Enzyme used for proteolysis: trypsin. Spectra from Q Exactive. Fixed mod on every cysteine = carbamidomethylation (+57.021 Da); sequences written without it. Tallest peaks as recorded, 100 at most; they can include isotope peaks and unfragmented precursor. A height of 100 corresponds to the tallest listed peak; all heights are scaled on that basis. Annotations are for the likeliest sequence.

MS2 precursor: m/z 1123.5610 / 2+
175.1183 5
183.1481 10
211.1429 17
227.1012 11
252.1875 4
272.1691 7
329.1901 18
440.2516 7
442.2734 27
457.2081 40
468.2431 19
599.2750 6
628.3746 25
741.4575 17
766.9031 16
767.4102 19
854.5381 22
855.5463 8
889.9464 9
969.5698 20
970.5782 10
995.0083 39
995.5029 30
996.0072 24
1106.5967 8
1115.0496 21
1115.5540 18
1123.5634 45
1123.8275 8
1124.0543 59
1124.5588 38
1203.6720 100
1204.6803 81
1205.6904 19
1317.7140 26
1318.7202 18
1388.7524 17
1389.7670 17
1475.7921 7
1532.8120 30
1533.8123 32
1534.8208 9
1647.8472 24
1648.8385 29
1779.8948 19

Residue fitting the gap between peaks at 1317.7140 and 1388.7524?
Taking the difference yields 71.0384, in agreement with alanine (A), residue mass 71.0371.

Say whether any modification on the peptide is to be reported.
None.

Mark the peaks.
{"628.3746": "y6", "741.4575": "y7 +L", "854.5381": "y8 +I", "969.5698": "y9 +D", "1203.6720": "y11 +PH", "1317.7140": "y12 +N", "1388.7524": "y13 +A", "1475.7921": "y14 +S", "1532.8120": "y15 +G", "766.9031": "y15++", "1647.8472": "y16 +D", "889.9464": "y17++ +M", "995.0083": "y19++ +PL", "468.2431": "b5", "599.2750": "b6 +M", "440.2516": "a5", "1115.0496": "p-NH3++", "1123.5634": "p++", "183.1481": "internal-PL-CO", "211.1429": "internal-PL", "227.1012": "internal-EP", "767.4102": "y15++ isotope", "855.5463": "y8 isotope", "970.5782": "y9 isotope", "995.5029": "y19++ isotope", "996.0072": "y19++ 2nd isotope", "1115.5540": "p-NH3++ isotope", "1204.6803": "y11 isotope", "1205.6904": "y11 2nd isotope", "1318.7202": "y12 isotope", "1389.7670": "y13 isotope", "1533.8123": "y15 isotope", "1534.8208": "y15 2nd isotope", "1648.8385": "y16 isotope"}

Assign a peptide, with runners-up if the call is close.
AGEPLMDGSANPHDILDVLGPK (confidence 99%)

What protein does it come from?
DNA-directed RNA polymerase subunit beta' (rpoC, D8PCU5, Nitrospira defluvii), residues 1196 to 1217.

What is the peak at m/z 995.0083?
Ion: y19++. m/z: 995.0083. Corresponds to the last 19 residues (PLMDGSANPHDILDVLGPK), charge 2+.

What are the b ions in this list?
b5 and b6.

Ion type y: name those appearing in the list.
y6, y7, y8, y9, y11, y12, y13, y14, y15, y16, y17 and y19.